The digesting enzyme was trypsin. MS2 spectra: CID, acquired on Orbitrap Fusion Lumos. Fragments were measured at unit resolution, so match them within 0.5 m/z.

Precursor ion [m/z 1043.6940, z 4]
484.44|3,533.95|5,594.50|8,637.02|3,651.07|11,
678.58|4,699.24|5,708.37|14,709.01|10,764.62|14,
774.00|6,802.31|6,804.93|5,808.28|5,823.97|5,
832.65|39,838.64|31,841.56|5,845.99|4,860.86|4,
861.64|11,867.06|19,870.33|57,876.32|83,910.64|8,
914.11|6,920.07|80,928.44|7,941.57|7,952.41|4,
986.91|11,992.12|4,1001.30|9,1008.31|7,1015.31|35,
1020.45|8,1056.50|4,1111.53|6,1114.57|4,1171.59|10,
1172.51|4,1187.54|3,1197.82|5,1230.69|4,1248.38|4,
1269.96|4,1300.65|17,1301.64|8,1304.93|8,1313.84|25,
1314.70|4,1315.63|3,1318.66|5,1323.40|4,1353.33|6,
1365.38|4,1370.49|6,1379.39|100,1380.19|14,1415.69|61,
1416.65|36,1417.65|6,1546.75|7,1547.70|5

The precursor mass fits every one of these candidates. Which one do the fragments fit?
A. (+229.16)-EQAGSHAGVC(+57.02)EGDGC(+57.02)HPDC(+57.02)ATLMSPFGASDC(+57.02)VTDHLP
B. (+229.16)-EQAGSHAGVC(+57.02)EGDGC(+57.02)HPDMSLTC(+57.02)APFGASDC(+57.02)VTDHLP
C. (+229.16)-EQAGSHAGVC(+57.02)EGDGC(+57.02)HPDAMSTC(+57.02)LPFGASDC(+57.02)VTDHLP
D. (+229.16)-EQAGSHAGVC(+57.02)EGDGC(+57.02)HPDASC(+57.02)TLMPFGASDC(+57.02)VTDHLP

Answer: D, (+229.16)-EQAGSHAGVC(+57.02)EGDGC(+57.02)HPDASC(+57.02)TLMPFGASDC(+57.02)VTDHLP. Matched b and y ions by option: 25 for A, 26 for B, 25 for C and 31 for D.

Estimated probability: 98%
Identified fragments:
- 841.56: y7
- 1114.57: y10
- 1171.59: y11
- 1318.66: y12
- 1415.69: y13
- 708.37: y13²⁺
- 1546.75: y14
- 774.00: y14²⁺
- 1323.40: y24²⁺
- 910.64: b7
- 484.44: b8²⁺
- 533.95: b9²⁺
- 678.58: b11²⁺
- 764.62: b13²⁺
- 941.57: b16²⁺
- 838.64: b22³⁺
- 1313.84: b23²⁺
- 876.32: b23³⁺
- 1379.39: b24²⁺
- 920.07: b24³⁺
- 1001.30: b26³⁺
- 1020.45: b27³⁺
- 1300.65: y12-H2O
- 1172.51: y11 isotope
- 1301.64: y12-H2O isotope
- 1416.65: y13 isotope
- 1547.70: y14 isotope